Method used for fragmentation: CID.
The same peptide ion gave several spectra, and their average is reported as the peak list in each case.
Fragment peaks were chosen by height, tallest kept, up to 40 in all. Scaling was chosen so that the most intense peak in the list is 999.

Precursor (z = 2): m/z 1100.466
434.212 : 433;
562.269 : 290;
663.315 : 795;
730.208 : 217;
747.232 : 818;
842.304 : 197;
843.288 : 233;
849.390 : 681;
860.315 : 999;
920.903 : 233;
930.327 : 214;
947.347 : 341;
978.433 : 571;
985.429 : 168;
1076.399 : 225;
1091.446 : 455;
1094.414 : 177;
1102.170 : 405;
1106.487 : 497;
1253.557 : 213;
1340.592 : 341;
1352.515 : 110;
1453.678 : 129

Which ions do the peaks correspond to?
434.212 y3; 562.269 y4; 663.315 y5; 849.390 y6; 978.433 y7; 1106.487 y8; 1253.557 y9; 1340.592 y10; 1453.678 y11; 920.903 y15^2; 985.429 y16^2; 747.232 b7; 860.315 b8; 947.347 b9; 1094.414 b10; 730.208 b7-NH3; 842.304 b8-H2O; 843.288 b8-NH3; 930.327 b9-NH3; 1076.399 b10-H2O; 1091.446 parent-H2O^2

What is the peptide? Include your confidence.
DDEGSNELSFQEWTQQMR (0.99)

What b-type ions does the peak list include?
b7, b8, b9 and b10.

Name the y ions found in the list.
y3, y4, y5, y6, y7, y8, y9, y10, y11, y15 and y16.

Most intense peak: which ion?
The identity of the m/z 860.315 peak is b8: the first 8 residues (DDEGSNEL), charge 1+.

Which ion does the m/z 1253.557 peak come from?
The signal at m/z 1253.557 corresponds to y9, namely the last 9 residues (FQEWTQQMR), charge 1+.